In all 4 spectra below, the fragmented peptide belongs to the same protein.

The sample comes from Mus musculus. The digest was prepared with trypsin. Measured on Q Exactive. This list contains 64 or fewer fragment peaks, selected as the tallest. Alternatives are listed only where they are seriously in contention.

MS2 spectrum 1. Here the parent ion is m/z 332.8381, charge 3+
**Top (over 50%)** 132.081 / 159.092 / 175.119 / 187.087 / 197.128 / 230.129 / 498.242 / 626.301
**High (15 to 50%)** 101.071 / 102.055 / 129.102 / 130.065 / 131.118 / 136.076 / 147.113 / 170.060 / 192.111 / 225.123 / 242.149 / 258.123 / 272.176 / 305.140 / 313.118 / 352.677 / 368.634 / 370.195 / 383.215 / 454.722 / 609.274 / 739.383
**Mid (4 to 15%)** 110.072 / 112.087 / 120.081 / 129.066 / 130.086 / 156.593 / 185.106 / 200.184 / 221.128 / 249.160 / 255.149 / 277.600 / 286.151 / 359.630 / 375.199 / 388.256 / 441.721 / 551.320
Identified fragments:
- 101.071: immonium Q
- 110.072: immonium H
- 112.087: immonium R-NH3
- 156.593: y(2)++
- 159.092: immonium W
- 175.119: y(1)
- 192.111: y(3)++
- 230.129: a(2)
- 242.149: int. LQ
- 258.123: b(2)
- 305.140: y(5)-NH3++
- 370.195: y(6)++
- 383.215: y(3)
- 454.722: y(7)-NH3++
- 498.242: y(4)
- 609.274: y(5)-NH3
- 626.301: y(5)
- 739.383: y(6)
Peptide call: AWLQDAHR
Confidence: 99%

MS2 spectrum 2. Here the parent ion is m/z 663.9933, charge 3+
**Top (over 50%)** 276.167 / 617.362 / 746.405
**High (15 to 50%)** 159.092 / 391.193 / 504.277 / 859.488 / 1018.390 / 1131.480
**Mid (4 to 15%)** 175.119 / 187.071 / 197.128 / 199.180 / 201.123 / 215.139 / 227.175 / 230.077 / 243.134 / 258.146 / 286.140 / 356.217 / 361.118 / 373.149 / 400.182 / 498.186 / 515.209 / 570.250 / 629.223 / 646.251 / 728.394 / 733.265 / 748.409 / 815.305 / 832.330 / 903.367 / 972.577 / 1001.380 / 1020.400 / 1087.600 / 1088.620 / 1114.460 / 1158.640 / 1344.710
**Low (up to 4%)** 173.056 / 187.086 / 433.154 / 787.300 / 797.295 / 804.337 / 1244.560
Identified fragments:
- 159.092: immonium W
- 173.056: b(2)
- 175.119: y(1)
- 187.071: int. AD
- 199.180: int. LL-CO
- 215.139: int. LE-CO
- 227.175: int. LL
- 230.077: int. ND
- 243.134: int. LE
- 258.146: a(3)
- 276.167: y(2)
- 286.140: b(3)
- 356.217: int. LLE
- 361.118: int. NDM
- 373.149: int. WAD
- 391.193: y(3)
- 400.182: b(4)
- 433.154: int. DMW
- 498.186: b(5)-NH3
- 504.277: y(4)
- 515.209: b(5)
- 617.362: y(5)
- 629.223: b(6)-NH3
- 646.251: b(6)
- 728.394: y(6)-H2O
- 746.405: y(6)
- 804.337: a(7)
- 815.305: b(7)-NH3
- 832.330: b(7)
- 859.488: y(7)
- 903.367: b(8)
- 972.577: y(8)
- 1018.390: b(9)
- 1087.600: y(9)
- 1114.460: b(10)-NH3
- 1131.480: b(10)
- 1158.640: y(10)
- 1244.560: b(11)
- 1344.710: y(11)
Peptide call: DGLNDMWADLLELIDTR
Confidence: 99%

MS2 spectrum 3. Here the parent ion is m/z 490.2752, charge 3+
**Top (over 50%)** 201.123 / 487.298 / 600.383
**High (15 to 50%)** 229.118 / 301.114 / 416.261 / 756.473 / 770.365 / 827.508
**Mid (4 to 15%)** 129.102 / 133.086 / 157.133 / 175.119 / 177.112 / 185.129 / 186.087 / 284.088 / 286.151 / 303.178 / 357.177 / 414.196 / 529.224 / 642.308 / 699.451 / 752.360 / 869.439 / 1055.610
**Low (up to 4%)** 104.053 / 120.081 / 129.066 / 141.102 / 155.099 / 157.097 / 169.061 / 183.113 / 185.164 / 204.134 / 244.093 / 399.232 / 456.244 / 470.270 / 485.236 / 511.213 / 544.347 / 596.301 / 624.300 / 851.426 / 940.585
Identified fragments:
- 129.066: int. AG
- 129.102: int. GV-CO
- 157.097: int. GV
- 157.133: int. LA-CO
- 175.119: y(1)
- 185.129: int. LA
- 186.087: int. GQ
- 201.123: a(2)
- 229.118: b(2)
- 244.093: int. QD
- 286.151: y(2)-NH3
- 301.114: int. GQD
- 303.178: y(2)
- 357.177: int. QDL
- 399.232: y(3)-NH3
- 414.196: b(4)
- 416.261: y(3)
- 470.270: y(4)-NH3
- 487.298: y(4)
- 511.213: b(5)-H2O
- 529.224: b(5)
- 600.383: y(5)
- 624.300: b(6)-H2O
- 642.308: b(6)
- 699.451: y(6)
- 752.360: b(8)-H2O
- 756.473: y(7)
- 770.365: b(8)
- 827.508: y(8)
- 851.426: b(9)-H2O
- 869.439: b(9)
- 940.585: y(9)
- 1055.610: y(10)
Peptide call: DLGQDLAGVIAIQR
Confidence: 99%

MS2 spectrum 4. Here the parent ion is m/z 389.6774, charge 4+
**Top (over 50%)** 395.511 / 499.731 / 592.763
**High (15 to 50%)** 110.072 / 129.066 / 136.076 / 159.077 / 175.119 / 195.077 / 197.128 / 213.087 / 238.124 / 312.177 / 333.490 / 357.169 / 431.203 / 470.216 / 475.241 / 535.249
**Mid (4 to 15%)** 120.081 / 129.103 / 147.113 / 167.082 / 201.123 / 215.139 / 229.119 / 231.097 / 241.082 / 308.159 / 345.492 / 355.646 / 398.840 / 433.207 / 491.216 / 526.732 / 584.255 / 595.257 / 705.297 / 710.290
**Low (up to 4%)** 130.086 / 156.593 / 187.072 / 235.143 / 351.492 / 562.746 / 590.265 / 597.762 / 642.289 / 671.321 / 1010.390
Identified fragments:
- 110.072: immonium H
- 136.076: immonium Y
- 156.593: y(2)++
- 159.077: int. DA-CO
- 175.119: y(1)
- 187.072: int. DA
- 201.123: int. ID-CO
- 229.119: int. ID
- 231.097: a(2)
- 238.124: y(3)++
- 241.082: b(2)-H2O
- 312.177: y(2)
- 333.490: y(7)+++
- 357.169: y(8)+++
- 395.511: y(9)+++
- 431.203: y(6)++
- 433.207: y(10)+++
- 475.241: y(3)
- 491.216: y(7)-NH3++
- 499.731: y(7)++
- 526.732: y(8)-NH3++
- 535.249: y(8)++
- 584.255: y(9)-NH3++
- 590.265: y(4)
- 592.763: y(9)++
- 705.297: y(5)
Peptide call: EEIDAHRDDYHR
Confidence: 99%

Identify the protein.
Spectrin beta chain, erythrocytic (Sptb, P15508).